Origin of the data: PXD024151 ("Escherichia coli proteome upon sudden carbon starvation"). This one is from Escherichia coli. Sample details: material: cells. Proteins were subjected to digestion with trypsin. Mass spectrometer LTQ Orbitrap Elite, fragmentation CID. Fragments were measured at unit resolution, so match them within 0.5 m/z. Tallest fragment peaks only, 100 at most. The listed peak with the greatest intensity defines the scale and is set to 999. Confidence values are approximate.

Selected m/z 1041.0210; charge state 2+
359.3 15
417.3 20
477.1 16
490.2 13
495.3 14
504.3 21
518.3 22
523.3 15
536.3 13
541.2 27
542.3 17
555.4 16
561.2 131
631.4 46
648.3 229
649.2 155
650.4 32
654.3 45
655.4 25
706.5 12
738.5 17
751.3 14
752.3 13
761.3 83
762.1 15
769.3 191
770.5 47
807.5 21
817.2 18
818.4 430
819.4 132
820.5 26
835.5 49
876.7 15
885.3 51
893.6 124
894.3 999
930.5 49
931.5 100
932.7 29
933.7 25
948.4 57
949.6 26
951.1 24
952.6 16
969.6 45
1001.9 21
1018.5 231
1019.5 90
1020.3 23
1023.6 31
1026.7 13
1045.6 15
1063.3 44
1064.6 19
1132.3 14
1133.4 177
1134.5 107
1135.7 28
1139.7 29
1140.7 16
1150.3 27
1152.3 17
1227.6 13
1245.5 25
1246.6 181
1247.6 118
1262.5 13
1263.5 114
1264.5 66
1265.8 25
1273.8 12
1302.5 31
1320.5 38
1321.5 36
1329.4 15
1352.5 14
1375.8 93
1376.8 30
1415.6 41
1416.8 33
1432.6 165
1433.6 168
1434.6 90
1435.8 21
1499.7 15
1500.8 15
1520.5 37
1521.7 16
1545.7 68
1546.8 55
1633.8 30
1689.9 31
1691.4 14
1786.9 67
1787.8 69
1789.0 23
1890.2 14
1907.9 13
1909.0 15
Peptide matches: {"YMPGSLGELDSLGLSGSEIR": "confident, 99%"}
Molecular formula: C89H145N23O32S | Calculated monoisotopic mass: 2080.0147 Da | Precursor mass error: +6.1 ppm | Explained intensity: 74% | Bonds covered: 15 of 19 | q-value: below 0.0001 | From protein: Ribonuclease D (rnd, P09155) | Position in protein: 250-269 | Taxon: Escherichia coli | Measured neutral mass: 2080.027 Da | Residues the ladder does not order: Y1-M2, G4-S5, E18-R20
Peak identities:
417.3 → y(3)
504.3 → y(4)
561.2 → y(5)
648.3 → y(6)
649.2 → b(6)
650.4 → b(6) 13C
761.3 → y(7)
762.1 → y(7) 13C
818.4 → y(8)
819.4 → y(8) 13C
894.3 → y(18)++
930.5 → b(9)-H2O
931.5 → y(9)
948.4 → b(9)
949.6 → b(9) 13C
1018.5 → y(10)
1019.5 → y(10) 13C
1063.3 → b(10)
1133.4 → y(11)
1134.5 → y(11) 13C
1150.3 → b(11)
1245.5 → b(12)-H2O
1246.6 → y(12)
1247.6 → y(12) 13C
1263.5 → b(12)
1264.5 → b(12) 13C
1302.5 → b(13)-H2O
1320.5 → b(13)
1321.5 → b(13) 13C
1375.8 → y(13)
1376.8 → y(13) 13C
1432.6 → y(14)
1433.6 → b(14)
1434.6 → b(14) 13C
1545.7 → y(15)
1546.8 → y(15) 13C
1689.9 → y(17)
1786.9 → y(18)
1787.8 → y(18) 13C